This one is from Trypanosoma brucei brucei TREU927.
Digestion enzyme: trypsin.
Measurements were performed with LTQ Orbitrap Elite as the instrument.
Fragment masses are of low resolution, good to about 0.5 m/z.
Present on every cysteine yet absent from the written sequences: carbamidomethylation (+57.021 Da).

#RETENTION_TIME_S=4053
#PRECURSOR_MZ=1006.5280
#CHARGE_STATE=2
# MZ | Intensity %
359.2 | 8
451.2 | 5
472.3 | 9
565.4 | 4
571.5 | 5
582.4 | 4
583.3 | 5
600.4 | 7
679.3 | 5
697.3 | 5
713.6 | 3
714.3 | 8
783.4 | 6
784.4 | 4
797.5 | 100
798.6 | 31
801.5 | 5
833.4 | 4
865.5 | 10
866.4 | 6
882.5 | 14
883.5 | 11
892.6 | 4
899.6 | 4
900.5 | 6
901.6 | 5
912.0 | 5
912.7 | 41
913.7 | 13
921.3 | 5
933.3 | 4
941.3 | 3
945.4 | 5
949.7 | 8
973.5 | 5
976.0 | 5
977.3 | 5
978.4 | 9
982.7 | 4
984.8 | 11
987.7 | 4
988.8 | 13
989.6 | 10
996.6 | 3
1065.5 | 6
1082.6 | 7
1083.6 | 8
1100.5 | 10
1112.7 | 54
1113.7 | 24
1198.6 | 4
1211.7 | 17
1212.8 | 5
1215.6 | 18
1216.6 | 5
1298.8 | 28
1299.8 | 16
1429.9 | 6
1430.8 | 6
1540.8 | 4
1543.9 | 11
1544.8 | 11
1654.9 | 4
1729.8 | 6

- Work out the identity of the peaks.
  * 359.2 = y3 +LAR
* 472.3 = y4 +L
* 571.5 = y5 +V
* 797.5 = y7 +PE
* 912.7 = y8 +D
* 1112.7 = y10 +LS
* 1211.7 = y11 +V
* 1298.8 = y12 +S
* 1429.9 = y13 +M
* 1543.9 = y14 +N
* 1729.8 = y16 +SV
* 865.5 = y16++
* 949.7 = y18++ +PA
* 583.3 = b6
* 714.3 = b7 +M
* 801.5 = b8 +S
* 900.5 = b9 +V
* 1100.5 = b11 +LS
* 1215.6 = b12 +D
* 1540.8 = b15 +PEV
* 451.2 = b5-H2O
* 565.4 = b6-H2O
* 697.3 = b7-NH3
* 783.4 = b8-H2O
* 882.5 = b9-H2O
* 996.6 = b10-NH3
* 1082.6 = b11-H2O
* 1083.6 = b11-NH3
* 1198.6 = b12-NH3
* 798.6 = y7 M+1
* 913.7 = y8 M+1
* 1113.7 = y10 M+1
* 1212.8 = y11 M+1
* 1216.6 = b12 M+1
* 1299.8 = y12 M+1
* 1430.8 = y13 M+1
* 1544.8 = y14 M+1

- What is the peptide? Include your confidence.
  NPASVNMSVLSDPEVLLAR (prob. 0.99)

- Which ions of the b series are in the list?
  b6, b7, b8, b9, b11, b12 and b15.

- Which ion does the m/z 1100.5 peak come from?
  The m/z 1100.5 peak is b11, meaning the first 11 residues (NPASVNMSVLS), charge 1+.

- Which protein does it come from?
  Uncharacterized protein (Tb08.12O16.140, Q57YH2), residues 296 to 314.